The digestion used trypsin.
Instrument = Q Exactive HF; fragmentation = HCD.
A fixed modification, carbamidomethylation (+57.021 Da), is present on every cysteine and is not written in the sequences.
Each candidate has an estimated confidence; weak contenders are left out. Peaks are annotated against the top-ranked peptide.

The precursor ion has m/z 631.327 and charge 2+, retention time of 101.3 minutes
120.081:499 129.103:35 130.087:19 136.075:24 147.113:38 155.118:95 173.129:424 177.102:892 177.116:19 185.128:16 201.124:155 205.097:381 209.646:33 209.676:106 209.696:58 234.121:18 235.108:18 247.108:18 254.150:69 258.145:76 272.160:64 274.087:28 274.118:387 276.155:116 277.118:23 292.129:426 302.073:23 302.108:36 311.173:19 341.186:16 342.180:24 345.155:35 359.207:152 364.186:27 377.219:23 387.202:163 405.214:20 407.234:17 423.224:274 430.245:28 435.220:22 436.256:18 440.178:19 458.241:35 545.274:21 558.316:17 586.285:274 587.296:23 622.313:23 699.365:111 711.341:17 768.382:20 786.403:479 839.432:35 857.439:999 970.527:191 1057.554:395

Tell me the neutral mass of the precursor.
1260.639 Da; that is (m/z − 1.00728) times 2.

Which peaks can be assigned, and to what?
147.113 → y1 +K
276.155 → y2 +E
423.224 → y3 +F
586.285 → y4 +Y
699.365 → y5 +L
786.403 → y6 +S
857.439 → y7 +A
970.527 → y8 +I
1057.554 → y9 +S
205.097 → b2 +GF
292.129 → b3 +S
405.214 → b4 +I
839.432 → b8
129.103 → y1-H2O
130.087 → y1-NH3
258.145 → y2-H2O
341.186 → y5-H2O^2
274.118 → b3-H2O
387.202 → b4-H2O
458.241 → b5-H2O
545.274 → b6-H2O
177.102 → a2
377.219 → a4
173.129 → int. SI-CO
185.128 → int. IA
201.124 → int. SI
235.108 → int. FS
254.150 → int. SIA-H2O
272.160 → int. SIA
277.118 → int. FE
364.186 → int. SLY
440.178 → int. YFE
120.081 → imm F
136.075 → imm Y

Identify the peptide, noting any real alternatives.
GFSIASLYFEK
Assignment confidence: 99%
Other possibilities: none

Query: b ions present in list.
b2, b3, b4 and b8.

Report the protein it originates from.
Choloylglycine hydrolase (BSQ50_05990, A0A3S6R0W9, Liquorilactobacillus nagelii), residues 74 to 84; it is shared, with other genes numbering 1.